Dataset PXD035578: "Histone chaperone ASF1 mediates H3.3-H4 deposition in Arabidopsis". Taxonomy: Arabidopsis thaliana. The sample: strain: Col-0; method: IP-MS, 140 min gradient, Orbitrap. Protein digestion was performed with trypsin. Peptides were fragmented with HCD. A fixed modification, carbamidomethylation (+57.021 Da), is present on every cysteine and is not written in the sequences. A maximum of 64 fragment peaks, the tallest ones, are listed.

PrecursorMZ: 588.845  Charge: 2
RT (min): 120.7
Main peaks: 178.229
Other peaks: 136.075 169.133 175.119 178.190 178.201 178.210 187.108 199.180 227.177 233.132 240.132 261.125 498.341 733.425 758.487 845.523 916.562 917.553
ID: M[+15.9949]LASFLPLLR
Estimated confidence: probable, 90%
Share of listed intensity explained: 13%
Bonds covered: 5 of 9
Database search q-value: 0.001
Fragment annotation: 175.119 y1, 498.341 y4, 758.487 y6, 845.523 y7, 916.562 y8, 261.125 b2, 233.132 a2